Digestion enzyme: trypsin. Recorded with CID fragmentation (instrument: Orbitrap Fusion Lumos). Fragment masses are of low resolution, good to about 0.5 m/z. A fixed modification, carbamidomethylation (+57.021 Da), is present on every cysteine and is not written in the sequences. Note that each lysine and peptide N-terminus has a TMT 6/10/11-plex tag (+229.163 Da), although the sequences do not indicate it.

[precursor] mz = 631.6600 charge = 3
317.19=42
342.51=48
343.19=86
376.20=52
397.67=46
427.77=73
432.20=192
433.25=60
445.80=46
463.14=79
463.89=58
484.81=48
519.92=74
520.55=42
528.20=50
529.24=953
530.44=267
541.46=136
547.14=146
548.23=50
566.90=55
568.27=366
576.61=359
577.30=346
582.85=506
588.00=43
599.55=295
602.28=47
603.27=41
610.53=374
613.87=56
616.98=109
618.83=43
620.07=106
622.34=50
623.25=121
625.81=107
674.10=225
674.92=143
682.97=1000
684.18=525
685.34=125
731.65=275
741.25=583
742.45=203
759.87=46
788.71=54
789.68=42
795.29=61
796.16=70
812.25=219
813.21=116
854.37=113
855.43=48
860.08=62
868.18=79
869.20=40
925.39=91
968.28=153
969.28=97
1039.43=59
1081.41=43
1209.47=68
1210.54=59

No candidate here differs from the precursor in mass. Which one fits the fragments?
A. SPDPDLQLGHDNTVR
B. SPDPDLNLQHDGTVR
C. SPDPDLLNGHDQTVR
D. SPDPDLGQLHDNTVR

The answer is SPDPDLNLQHDGTVR, option B. In terms of matched b and y ions, the counts are 11 for A, 23 for B, 14 for C and 12 for D.

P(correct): 0.99
Fragment matches: 317.19 (b1), 342.51 (y6^2), 432.20 (y4), 433.25 (y4 iso1), 463.14 (y8^2), 484.81 (b7^2), 529.24 (b3), 541.46 (b8^2), 547.14 (y5), 548.23 (y5 iso1), 576.61 (y10^2), 682.97 (y12^2), 741.25 (b5), 759.87 (b12^2), 788.71 (y14^2), 795.29 (y7-NH3), 812.25 (y7), 813.21 (y7 iso1), 854.37 (b6), 855.43 (b6 iso1), 925.39 (y8), 968.28 (b7), 969.28 (b7 iso1), 1039.43 (y9), 1081.41 (b8), 1209.47 (b9), 1210.54 (b9 iso1)